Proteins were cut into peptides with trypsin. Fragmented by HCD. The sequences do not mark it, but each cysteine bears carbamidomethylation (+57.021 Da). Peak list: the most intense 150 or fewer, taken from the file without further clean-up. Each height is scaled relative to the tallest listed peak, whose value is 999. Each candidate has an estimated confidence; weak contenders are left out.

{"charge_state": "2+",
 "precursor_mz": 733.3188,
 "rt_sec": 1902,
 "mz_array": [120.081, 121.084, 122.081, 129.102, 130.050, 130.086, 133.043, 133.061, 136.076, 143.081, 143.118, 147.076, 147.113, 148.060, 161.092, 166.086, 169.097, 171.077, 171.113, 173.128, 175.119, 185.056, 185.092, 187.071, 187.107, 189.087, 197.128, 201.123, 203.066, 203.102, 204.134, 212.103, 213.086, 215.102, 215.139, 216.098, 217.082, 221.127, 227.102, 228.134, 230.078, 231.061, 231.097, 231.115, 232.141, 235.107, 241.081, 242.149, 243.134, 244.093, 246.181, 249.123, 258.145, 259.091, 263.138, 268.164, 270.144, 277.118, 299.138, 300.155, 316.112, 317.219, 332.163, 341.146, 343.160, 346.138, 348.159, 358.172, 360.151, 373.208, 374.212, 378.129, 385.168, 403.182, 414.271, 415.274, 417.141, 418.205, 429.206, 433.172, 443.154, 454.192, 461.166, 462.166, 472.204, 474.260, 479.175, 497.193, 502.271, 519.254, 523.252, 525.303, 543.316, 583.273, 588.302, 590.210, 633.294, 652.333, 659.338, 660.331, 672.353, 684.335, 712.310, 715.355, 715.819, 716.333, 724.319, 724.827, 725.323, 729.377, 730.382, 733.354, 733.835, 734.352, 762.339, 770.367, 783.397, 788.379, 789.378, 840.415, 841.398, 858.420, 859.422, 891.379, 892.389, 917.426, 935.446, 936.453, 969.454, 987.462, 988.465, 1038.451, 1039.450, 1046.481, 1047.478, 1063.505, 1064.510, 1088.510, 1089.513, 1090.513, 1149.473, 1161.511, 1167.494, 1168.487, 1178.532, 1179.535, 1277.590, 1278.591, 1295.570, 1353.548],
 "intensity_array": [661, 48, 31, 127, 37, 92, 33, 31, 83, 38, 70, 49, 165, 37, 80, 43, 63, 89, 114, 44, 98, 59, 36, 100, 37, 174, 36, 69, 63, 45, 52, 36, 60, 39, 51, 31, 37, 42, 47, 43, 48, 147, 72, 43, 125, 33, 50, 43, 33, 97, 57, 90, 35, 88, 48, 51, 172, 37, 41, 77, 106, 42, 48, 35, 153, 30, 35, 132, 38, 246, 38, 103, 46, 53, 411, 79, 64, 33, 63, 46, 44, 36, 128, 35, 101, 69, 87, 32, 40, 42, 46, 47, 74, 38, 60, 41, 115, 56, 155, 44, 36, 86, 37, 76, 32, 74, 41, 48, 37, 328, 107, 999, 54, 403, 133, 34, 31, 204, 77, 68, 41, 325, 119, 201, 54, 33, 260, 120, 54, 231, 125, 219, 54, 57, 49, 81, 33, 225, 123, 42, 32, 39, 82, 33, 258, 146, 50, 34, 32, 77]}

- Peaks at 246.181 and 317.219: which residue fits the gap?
  A residue mass of 71.037, that of alanine (A), matches the observed gap of 71.038.

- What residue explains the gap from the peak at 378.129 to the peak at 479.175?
  The separation is 101.046, consistent with threonine (T) at residue mass 101.048.

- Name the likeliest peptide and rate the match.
  DDFTEEGEEPAVK - almost certain

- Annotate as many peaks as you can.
  120.081 imm. F
414.271 y4
729.377 y7
858.420 y8
987.462 y9
1088.510 y10
147.113 y1
231.061 b2
461.166 b4-H2O
129.102 y1-H2O
988.465 y9 iso1
1089.513 y10 iso1
859.422 y8 iso1
730.382 y7 iso1
316.112 internal-EEG
378.129 b3
130.086 y1-NH3
479.175 b4
415.274 y4 iso1
543.316 y5
840.415 y8-H2O
203.066 a2
246.181 y2
969.454 y9-H2O
268.164 internal-PAV
121.084 imm. F iso1
525.303 y5-H2O
1090.513 y10 iso2
317.219 y3
590.210 b5-H2O
841.398 y8-NH3
724.319 parent-H2O^2+
672.353 y6
462.166 b4-H2O iso1

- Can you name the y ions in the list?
  y1, y2, y3, y4, y5, y6, y7, y8, y9 and y10.

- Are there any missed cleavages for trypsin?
  None were missed.

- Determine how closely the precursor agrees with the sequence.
  The deviation from the calculated m/z of 733.3201 is -1.8 ppm.